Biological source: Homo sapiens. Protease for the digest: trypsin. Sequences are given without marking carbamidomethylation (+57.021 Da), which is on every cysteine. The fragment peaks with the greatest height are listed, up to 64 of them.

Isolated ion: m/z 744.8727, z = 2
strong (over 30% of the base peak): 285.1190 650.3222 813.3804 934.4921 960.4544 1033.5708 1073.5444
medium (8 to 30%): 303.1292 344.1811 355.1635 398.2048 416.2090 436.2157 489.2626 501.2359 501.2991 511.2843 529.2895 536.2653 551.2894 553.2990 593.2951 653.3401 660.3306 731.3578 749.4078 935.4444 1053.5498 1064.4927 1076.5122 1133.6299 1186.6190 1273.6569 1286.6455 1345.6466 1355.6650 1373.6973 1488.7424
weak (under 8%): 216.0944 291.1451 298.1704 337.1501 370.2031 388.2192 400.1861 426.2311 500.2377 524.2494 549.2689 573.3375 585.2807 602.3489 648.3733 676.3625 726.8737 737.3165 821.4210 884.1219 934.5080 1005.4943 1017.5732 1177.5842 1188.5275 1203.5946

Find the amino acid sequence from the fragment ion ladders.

A neutral mass of 1487.731 Da follows from the precursor at m/z 744.8727 with charge 2+.

y series, C-terminal residue first, counted from water plus a proton (19.018):
y? 593.2951: +574.2773 = an open gap
y? 650.3222: +57.0271 = G
y? 813.3804: +163.0582 = Y
y? 960.4544: +147.0740 = F
y? 1073.5444: +113.0900 = L/I
y? 1186.6190: +113.0746 = L/I
y? 1273.6569: +87.0379 = S
Difference between MH+ and the last y ion: 215.08 = a gap that could be N + T, or Q + S

From a start of one proton (1.007), the b ions read from the N-terminal end:
b2 216.0944: +215.0871 = a gap that could be N + T, or Q + S
b3 303.1292: +87.0348 = S
b4 416.2090: +113.0798 = L/I
b5 529.2895: +113.0805 = L/I
b6 676.3625: +147.0730 = F
b? 1286.6455: +610.2830 = an open gap
b? 1373.6973: +87.0518 = S
From the last b ion up to MH+ less water: 97.03 = P

Given the precursor mass, the b ion at 1286.6455 and the y ion at 593.2951 break bonds that are 390.20 apart: an open gap

So far the sequence reads <215.0871>SLLFYG<390.20>SP, with masses in place of the unread parts. L stands for leucine or isoleucine, which have the same mass.

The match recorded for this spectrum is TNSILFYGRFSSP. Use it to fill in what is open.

TN weighs 215.091, for the gap of 215.0871.
RFS weighs 390.202, for the gap of 390.20.
Peptide mass: 1487.741 Da (calculated).

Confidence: confident
Peak assignments:
mz,ion
216.0944,b2
285.1190,b3-H2O
303.1292,b3
388.2192,a4
398.2048,b4-H2O
416.2090,b4
501.2991,a5
511.2843,b5-H2O
529.2895,b5
593.2951,y5
650.3222,y6
676.3625,b6
813.3804,y7
821.4210,b7-H2O
960.4544,y8
1073.5444,y9
1186.6190,y10
1273.6569,y11
1286.6455,b11
1355.6650,b12-H2O
1373.6973,b12
1488.7424,p